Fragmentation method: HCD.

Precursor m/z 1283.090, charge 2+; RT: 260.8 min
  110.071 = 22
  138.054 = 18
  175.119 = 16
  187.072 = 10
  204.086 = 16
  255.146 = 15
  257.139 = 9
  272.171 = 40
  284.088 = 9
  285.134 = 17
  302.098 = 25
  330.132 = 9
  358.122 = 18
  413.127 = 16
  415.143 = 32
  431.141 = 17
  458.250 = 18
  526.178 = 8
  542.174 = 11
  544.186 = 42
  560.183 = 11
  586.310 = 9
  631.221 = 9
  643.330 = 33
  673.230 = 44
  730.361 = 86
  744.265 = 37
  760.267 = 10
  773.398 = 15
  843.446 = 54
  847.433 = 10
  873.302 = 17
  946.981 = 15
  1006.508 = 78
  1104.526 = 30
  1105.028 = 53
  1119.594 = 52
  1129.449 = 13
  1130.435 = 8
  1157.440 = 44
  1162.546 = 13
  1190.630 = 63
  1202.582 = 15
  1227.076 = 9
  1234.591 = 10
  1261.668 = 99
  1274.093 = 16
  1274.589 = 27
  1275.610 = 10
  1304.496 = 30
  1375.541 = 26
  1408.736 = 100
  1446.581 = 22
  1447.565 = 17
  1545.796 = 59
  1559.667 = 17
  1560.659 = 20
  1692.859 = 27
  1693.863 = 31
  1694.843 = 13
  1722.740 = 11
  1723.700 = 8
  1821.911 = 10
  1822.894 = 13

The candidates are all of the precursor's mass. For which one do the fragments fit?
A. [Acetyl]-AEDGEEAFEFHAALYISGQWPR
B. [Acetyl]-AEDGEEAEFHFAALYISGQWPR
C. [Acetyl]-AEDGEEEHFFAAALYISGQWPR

Answer: B ([Acetyl]-AEDGEEAEFHFAALYISGQWPR). b and y ions that find a matching peak: 26 for A, 30 for B and 22 for C.

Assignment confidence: 99%
Identified fragments: imm(H) = 110.071, y1 = 175.119, internal GE = 187.072, y2-17 = 255.146, internal FH-28 = 257.139, y2 = 272.171, internal EDG-18 = 284.088, internal FH = 285.134, internal EDG = 302.098, a3 = 330.132, b3 = 358.122, b4 = 415.143, internal EDGE = 431.141, y3 = 458.250, b5-18 = 526.178, b5 = 544.186, y4 = 586.310, y5 = 643.330, b6 = 673.230, y6 = 730.361, b7 = 744.265, y13(2+) = 773.398, y7 = 843.446, b8 = 873.302, y16(2+) = 946.981, y8 = 1006.508, y19(2+) = 1104.526, y19(2+) iso1 = 1105.028, y9 = 1119.594, a10 = 1129.449, b10 = 1157.440, y10 = 1190.630, y11 = 1261.668, b11 = 1304.496, b12 = 1375.541, y12 = 1408.736, b13 = 1446.581, y13 = 1545.796, b14 = 1559.667, b14 iso1 = 1560.659, y14 = 1692.859, y14 iso1 = 1693.863, b15 = 1722.740, y15 = 1821.911